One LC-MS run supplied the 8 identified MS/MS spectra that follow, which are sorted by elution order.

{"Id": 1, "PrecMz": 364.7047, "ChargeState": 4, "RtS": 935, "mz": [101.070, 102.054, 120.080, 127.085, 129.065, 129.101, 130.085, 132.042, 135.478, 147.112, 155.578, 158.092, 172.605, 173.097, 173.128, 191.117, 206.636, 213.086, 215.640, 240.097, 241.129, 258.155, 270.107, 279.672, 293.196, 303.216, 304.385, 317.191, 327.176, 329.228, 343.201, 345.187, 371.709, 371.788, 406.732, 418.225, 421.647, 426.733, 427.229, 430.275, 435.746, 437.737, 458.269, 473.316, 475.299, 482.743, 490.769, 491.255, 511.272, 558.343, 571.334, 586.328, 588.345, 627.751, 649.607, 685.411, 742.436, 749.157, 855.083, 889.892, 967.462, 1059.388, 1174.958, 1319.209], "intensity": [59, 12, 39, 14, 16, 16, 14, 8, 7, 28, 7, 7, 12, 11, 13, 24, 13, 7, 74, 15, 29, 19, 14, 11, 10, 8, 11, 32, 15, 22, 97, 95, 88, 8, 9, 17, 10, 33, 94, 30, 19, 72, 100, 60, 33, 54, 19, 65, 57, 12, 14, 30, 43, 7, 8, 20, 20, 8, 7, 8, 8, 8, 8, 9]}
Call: TRSLQQGPDGLRK [almost certain]
Peak annotations: 101.070 immonium Q | 129.101 y(1)-18 | 130.085 y(1)-17 | 147.112 y(1) | 173.097 b(3)^2+ | 213.086 internal-PD | 241.129 b(2)-17 | 258.155 b(2) | 270.107 internal-GPD | 303.216 y(2) | 317.191 a(3) | 327.176 b(3)-18 | 343.201 y(6)^2+ | 345.187 b(3) | 371.709 y(7)^2+ | 426.733 y(8)-18^2+ | 427.229 y(8)-17^2+ | 430.275 a(4) | 435.746 y(8)^2+ | 458.269 b(4) | 473.316 y(4) | 490.769 y(9)-18^2+ | 491.255 y(9)-17^2+ | 586.328 b(5) | 588.345 y(5)

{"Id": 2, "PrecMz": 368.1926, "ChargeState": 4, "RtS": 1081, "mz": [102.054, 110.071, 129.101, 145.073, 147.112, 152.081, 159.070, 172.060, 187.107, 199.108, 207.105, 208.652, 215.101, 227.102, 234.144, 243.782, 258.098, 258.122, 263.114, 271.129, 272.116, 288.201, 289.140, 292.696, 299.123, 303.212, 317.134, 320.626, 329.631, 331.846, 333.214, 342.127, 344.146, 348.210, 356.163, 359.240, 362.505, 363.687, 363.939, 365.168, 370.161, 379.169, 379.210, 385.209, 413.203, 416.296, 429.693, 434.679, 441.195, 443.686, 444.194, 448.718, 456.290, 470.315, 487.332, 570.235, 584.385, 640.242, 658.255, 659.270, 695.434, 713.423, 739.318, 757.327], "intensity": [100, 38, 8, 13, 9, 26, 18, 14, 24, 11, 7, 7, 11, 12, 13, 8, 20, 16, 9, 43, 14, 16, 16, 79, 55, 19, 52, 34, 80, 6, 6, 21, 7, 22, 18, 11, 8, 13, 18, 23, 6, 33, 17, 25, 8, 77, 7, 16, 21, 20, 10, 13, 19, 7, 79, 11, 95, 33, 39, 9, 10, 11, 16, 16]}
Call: (+42.01)-HHPEDVEPALRK [almost certain]
Peak annotations: 102.054 immonium E | 110.071 immonium H | 129.101 y(1)-18 | 147.112 y(1) | 152.081 a(1) | 159.070 b(2)^2+ | 187.107 internal-DV-28 | 199.108 internal-PE-28 | 208.652 y(3)^2+ | 215.101 internal-DV | 227.102 internal-PE | 263.114 b(4)-18^2+ | 272.116 b(4)^2+ | 289.140 a(2) | 292.696 y(5)^2+ | 299.123 b(2)-18 | 303.212 y(2) | 317.134 b(2) | 320.626 b(5)-18^2+ | 329.631 b(5)^2+ | 342.127 internal-PED | 344.146 internal-EDV | 348.210 y(6)-18^2+ | 363.687 precursor-18^4+ | 363.939 precursor-18^4+ isotope | 370.161 b(6)-18^2+ | 379.169 b(6)^2+ | 385.209 y(10)^3+ | 416.296 y(3) | 434.679 b(7)-18^2+ | 441.195 internal-PEDV | 443.686 b(7)^2+ | 487.332 y(4) | 570.235 internal-PEDVE | 584.385 y(5) | 640.242 b(5)-18 | 658.255 b(5) | 713.423 y(6) | 739.318 b(6)-18 | 757.327 b(6)

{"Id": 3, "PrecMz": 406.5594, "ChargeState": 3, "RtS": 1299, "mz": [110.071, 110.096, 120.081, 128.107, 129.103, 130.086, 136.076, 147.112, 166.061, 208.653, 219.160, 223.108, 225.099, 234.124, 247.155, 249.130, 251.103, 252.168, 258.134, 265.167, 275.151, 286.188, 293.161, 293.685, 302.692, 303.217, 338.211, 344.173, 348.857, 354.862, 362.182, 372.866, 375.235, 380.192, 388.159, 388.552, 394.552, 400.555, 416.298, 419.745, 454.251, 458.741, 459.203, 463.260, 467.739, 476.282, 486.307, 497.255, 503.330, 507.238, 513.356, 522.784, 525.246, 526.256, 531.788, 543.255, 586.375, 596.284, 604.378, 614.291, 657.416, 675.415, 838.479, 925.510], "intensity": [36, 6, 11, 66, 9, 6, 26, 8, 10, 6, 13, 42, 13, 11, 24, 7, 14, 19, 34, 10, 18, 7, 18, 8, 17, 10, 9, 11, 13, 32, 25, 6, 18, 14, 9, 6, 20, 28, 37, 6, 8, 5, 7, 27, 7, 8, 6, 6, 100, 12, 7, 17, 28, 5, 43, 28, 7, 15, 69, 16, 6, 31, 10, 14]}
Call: (+42.01)-LHSYATSIRK [almost certain]
Peak annotations: 110.071 immonium H | 128.107 a(1) | 129.103 y(1)-18 | 130.086 y(1)-17 | 136.076 immonium Y | 147.112 y(1) | 208.653 y(3)^2+ | 223.108 internal-SY-28 | 225.099 internal-HS | 251.103 internal-SY | 252.168 y(4)^2+ | 265.167 a(2) | 275.151 b(2)-18 | 286.188 y(2)-17 | 293.161 b(2) | 293.685 y(5)-18^2+ | 302.692 y(5)^2+ | 303.217 y(2) | 338.211 y(6)^2+ | 354.862 y(9)^3+ | 362.182 b(3)-18 | 380.192 b(3) | 388.159 internal-HSY | 400.555 precursor-18^3+ | 416.298 y(3) | 419.745 y(7)^2+ | 454.251 y(8)-18^2+ | 463.260 y(8)^2+ | 486.307 y(4)-17 | 503.330 y(4) | 522.784 y(9)-18^2+ | 525.246 b(4)-18 | 531.788 y(9)^2+ | 543.255 b(4) | 596.284 b(5)-18 | 604.378 y(5) | 614.291 b(5) | 675.415 y(6) | 838.479 y(7) | 925.510 y(8)

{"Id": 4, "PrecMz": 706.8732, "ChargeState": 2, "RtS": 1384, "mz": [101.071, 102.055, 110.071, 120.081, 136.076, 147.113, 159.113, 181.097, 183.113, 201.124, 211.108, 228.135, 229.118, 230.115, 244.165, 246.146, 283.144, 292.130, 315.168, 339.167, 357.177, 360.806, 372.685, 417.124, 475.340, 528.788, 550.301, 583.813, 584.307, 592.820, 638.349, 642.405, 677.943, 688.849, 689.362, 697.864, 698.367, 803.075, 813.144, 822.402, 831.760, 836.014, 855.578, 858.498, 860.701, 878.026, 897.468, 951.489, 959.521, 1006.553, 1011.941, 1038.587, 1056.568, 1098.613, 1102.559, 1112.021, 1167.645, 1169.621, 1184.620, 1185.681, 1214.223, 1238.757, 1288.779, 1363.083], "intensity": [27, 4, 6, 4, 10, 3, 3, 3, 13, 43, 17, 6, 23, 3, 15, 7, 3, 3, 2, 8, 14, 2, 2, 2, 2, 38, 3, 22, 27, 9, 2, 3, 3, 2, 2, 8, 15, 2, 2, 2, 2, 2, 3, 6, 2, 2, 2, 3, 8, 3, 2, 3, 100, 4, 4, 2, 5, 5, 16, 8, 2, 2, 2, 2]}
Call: (+42.01)-SVQPTSEERIPK [almost certain]
Peak annotations: 101.071 immonium Q | 102.055 a(1) | 147.113 y(1) | 201.124 a(2) | 211.108 b(2)-18 | 228.135 internal-VQ | 229.118 b(2) | 244.165 y(2) | 339.167 b(3)-18 | 357.177 b(3) | 528.788 y(9)^2+ | 583.813 y(10)-18^2+ | 584.307 y(10)-17^2+ | 592.820 y(10)^2+ | 697.864 precursor-18^2+ | 959.521 y(8) | 1056.568 y(9) | 1184.620 y(10)

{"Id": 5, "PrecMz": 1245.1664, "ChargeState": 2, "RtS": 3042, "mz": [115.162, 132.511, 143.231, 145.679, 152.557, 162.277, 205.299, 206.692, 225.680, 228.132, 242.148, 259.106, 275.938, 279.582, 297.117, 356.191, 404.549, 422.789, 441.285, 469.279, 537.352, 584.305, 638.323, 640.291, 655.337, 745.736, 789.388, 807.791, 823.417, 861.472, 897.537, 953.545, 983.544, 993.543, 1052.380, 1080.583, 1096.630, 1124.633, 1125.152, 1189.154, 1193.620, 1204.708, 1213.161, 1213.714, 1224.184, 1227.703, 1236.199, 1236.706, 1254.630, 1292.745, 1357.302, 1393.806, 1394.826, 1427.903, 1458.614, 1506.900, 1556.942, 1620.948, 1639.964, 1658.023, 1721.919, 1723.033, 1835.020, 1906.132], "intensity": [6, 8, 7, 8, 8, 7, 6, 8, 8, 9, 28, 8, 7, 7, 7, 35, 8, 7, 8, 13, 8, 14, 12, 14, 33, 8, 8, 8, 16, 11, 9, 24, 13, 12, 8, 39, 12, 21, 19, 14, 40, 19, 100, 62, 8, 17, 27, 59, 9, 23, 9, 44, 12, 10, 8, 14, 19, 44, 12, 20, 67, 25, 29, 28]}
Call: LQNLDALTNLTVLSM(+15.99)QSNRLTK [highly likely]
Peak annotations: 242.148 b(2) | 356.191 b(3) | 441.285 a(4) | 469.279 b(4) | 584.305 b(5) | 638.323 b(6)-17 | 655.337 b(6) | 861.472 y(15)^2+ | 1193.620 y(10) | 1721.919 y(15) | 1835.020 y(16)

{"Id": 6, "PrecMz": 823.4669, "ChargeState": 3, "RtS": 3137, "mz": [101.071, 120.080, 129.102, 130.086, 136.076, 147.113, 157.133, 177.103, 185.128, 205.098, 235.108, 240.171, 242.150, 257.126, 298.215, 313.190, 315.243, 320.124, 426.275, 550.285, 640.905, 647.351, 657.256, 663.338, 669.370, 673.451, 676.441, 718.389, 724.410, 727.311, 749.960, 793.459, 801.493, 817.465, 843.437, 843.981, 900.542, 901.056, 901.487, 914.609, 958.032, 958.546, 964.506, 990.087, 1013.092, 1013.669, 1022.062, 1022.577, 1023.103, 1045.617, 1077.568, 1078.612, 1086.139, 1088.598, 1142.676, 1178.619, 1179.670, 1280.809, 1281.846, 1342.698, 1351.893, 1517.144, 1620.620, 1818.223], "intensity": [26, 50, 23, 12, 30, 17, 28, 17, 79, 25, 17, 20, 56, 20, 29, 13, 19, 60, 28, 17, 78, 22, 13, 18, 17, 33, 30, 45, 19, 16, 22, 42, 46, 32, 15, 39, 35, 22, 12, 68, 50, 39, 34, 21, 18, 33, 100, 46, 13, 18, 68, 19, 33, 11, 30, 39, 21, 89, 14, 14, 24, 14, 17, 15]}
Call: LALQQDLTSM(+15.99)APGLVIQAVRVTK [highly likely]
Peak annotations: 101.071 immonium Q | 129.102 y(1)-18 | 130.086 y(1)-17 | 147.113 y(1) | 157.133 a(2) | 185.128 b(2) | 298.215 b(3) | 426.275 b(4) | 640.905 y(12)^2+ | 793.459 y(15)^2+ | 801.493 y(7) | 817.465 precursor-18^3+ | 843.981 y(16)^2+ | 958.032 y(18)^2+ | 1022.062 y(19)^2+ | 1077.568 y(20)-17^2+ | 1280.809 y(12)

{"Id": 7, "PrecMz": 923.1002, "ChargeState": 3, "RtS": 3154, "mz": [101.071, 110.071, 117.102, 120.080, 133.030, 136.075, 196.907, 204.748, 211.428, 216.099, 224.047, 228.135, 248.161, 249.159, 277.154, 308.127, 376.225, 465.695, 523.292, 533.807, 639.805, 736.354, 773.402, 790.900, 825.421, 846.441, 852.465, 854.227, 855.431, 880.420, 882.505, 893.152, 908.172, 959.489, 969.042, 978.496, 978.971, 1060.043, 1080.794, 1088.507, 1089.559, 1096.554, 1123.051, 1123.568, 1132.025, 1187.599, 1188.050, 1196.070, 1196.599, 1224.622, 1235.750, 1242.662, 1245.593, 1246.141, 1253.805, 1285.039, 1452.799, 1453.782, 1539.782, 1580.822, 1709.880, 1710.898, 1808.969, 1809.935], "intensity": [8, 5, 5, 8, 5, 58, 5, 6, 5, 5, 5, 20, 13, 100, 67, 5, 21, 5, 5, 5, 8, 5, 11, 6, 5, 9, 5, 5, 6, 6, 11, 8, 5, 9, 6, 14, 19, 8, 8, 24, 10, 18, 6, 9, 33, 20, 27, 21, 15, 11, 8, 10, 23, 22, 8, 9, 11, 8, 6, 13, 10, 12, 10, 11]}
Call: YIVQSGYFVEENLQHWSYFQTK at M+1 [highly likely]
Peak annotations: 101.071 immonium Q | 110.071 immonium H | 120.080 immonium F | 136.075 immonium Y | 216.099 internal-QS | 228.135 internal-VQ | 248.161 y(2) | 249.159 a(2) | 277.154 b(2) | 308.127 internal-SGY | 376.225 b(3) | 523.292 y(4) | 1088.507 y(17)^2+ | 1132.025 y(18)^2+ | 1196.070 b(19)^2+ | 1245.593 y(20)^2+

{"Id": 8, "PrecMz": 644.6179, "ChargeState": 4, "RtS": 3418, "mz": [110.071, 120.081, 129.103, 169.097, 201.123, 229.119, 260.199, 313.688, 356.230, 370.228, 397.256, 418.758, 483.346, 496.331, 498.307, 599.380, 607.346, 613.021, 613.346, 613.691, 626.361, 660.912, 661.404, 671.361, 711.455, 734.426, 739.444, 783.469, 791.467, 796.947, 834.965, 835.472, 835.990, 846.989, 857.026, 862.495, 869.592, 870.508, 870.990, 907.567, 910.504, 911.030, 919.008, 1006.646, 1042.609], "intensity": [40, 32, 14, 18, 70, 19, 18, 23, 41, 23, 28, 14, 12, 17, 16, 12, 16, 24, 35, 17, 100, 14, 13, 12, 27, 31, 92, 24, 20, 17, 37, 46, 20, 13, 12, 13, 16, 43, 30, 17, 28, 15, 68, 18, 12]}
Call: DLLRQLPASNFNSLHFLIVHLK [highly likely]
Peak annotations: 110.071 immonium H | 120.081 immonium F | 129.103 y(1)-18 | 169.097 internal-PA | 201.123 a(2) | 229.119 b(2) | 260.199 y(2) | 313.688 b(5)^2+ | 370.228 b(6)^2+ | 397.256 y(3) | 418.758 b(7)^2+ | 496.331 y(4) | 498.307 b(4) | 613.021 y(16)^3+ | 626.361 b(5) | 711.455 a(6) | 734.426 y(12)^2+ | 739.444 b(6) | 834.965 y(14)^2+ | 835.472 y(14)^2+ isotope | 910.504 y(16)-17^2+ | 919.008 y(16)^2+

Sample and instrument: The origin of the sample is Homo sapiens. Protein cleavage by trypsin. Peptides were fragmented with HCD.